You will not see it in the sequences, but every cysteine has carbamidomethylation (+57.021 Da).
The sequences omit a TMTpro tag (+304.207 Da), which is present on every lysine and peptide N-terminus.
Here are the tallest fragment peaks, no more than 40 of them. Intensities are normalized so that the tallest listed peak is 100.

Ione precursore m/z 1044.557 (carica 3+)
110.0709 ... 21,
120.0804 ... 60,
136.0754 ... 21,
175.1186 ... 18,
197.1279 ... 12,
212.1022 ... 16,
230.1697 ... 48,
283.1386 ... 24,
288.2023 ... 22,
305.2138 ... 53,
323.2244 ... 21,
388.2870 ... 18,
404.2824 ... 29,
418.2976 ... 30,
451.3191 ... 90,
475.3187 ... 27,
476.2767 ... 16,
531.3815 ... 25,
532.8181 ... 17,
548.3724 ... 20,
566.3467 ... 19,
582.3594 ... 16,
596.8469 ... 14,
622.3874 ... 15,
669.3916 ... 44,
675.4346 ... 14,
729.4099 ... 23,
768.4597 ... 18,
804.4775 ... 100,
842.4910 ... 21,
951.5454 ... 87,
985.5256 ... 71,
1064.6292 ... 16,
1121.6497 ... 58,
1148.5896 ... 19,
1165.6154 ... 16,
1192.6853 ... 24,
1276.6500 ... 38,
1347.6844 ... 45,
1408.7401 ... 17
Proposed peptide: LISGEFIGALAMSEPNAGSDVVSMK, probability 0.99
Modifications: only the fixed ones
Chemical formula: C125[13C]14H229N29[15N]4O43S2
Calculated mass: 3130.6540 Da
Explained intensity: 55%
From protein: Isovaleryl-CoA dehydrogenase, mitochondrial (Ivd, Q9JHI5)
Location: 154-178
Organism: Mus musculus
Measured neutral mass: 3130.649 Da
Residues whose order the peaks leave open: S3-G4, L10-E14, P15-V21
Peak identities: y1 at 451.3191, y2 at 582.3594, y3 at 669.3916, y4 at 768.4597, y11 at 1408.7401, b1 at 418.2976, b2 at 531.3815, b4 at 675.4346, b5 at 804.4775, b6 at 951.5454, b7 at 1064.6292, b8 at 1121.6497, b9 at 1192.6853, int(PN) at 212.1022, int(PNA) at 283.1386, immonium F at 120.0804, tag ion at 305.2138

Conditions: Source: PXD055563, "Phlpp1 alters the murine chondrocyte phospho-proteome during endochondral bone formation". The biological source of the sample is Mus musculus. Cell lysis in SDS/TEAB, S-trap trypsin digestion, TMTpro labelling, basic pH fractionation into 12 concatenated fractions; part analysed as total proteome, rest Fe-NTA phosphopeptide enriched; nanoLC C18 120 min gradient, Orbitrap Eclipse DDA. Recorded for this sample: material: chondrocytes; extract: total protein (unenriched); fraction: 01. Proteolytic enzyme: trypsin.